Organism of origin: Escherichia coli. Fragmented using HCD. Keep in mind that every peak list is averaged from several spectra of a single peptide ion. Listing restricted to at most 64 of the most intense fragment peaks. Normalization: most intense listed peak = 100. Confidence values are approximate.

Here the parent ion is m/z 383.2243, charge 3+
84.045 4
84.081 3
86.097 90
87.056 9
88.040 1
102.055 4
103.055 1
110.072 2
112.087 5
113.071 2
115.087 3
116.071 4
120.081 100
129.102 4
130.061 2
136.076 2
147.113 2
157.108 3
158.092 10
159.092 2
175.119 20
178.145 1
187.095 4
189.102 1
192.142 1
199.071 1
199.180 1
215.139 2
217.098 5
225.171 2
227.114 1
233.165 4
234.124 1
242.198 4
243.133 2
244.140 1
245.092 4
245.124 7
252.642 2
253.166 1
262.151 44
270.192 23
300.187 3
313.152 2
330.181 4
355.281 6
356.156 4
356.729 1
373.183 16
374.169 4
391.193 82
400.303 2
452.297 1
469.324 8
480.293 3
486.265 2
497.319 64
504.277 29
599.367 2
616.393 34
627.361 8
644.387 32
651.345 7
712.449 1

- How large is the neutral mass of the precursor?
  That works out to 1146.651 Da: (m/z − 1.00728) × 3.

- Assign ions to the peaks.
  84.045 Imm-E-H2O, 86.097 Imm-L/I, 87.056 Imm-N, 102.055 Imm-E, 112.087 Imm-R-NH3, 120.081 Imm-F, 157.108 y1-H2O, 158.092 y1-NH3, 159.092 y1-NH3+i, 175.119 y1, 187.095 y3-H2O²⁺, 192.142 b3²⁺, 215.139 int LE-CO, 242.198 a2, 243.133 int LE, 244.140 y2-H2O, 245.124 y2-NH3, 252.642 y4²⁺, 253.166 b2-NH3, 262.151 y2, 270.192 b2, 355.281 a3, 373.183 y3-H2O, 374.169 y3-NH3, 391.193 y3, 469.324 a4, 480.293 b4-NH3, 486.265 y4-H2O, 497.319 b4, 504.277 y4, 616.393 a5, 627.361 b5-NH3, 644.387 b5, 651.345 y5

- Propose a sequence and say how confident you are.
  - RLLNFLESR | 0.99